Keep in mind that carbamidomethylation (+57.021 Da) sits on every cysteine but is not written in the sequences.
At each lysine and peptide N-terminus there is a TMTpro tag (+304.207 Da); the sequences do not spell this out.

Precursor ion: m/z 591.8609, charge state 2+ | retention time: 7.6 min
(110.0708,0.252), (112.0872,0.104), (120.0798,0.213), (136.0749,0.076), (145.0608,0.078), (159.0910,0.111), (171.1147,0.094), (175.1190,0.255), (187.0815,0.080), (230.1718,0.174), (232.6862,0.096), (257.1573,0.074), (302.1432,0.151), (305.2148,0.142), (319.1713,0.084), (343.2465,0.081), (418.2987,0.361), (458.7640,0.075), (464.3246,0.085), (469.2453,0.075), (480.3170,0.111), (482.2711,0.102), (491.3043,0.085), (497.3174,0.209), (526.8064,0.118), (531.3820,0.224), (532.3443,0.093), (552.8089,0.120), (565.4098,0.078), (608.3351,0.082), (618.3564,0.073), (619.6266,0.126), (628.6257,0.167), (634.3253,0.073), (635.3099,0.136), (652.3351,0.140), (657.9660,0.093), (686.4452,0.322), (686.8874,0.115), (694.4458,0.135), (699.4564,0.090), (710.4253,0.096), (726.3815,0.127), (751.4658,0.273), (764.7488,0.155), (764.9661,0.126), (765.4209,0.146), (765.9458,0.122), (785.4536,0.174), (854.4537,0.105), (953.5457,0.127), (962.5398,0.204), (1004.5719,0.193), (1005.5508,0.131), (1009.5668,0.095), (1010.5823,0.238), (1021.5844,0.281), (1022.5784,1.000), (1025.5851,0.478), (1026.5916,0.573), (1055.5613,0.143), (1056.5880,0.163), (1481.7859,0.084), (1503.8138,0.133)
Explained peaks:
- 175.12: y1 +R
- 319.17: y3 +SG
- 652.34: y6 +YGL
- 765.42: y7 +L
- 418.30: b1 +L
- 531.38: b2 +L
- 694.45: b3 +Y
- 751.47: b4 +G
- 302.14: y3-NH3
- 634.33: y6-H2O
- 635.31: y6-NH3
- 112.09: imm R-NH3
- 136.07: imm Y
- 305.21: whole tag
Ranking:
* LLYGLSGR 0.99
Calculated monoisotopic mass: 1181.7093 Da
Precursor error: -1.7 ppm
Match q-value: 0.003

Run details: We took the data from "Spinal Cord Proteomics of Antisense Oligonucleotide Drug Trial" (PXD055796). Taxon: Homo sapiens. The sample: run type: fraction series; material: spinal cord tissue; extract: high-pH reversed-phase peptide fraction; fraction: 28. The digesting enzyme was trypsin. The peptide ions were fragmented by HCD; the mass spectrometer was Orbitrap Astral.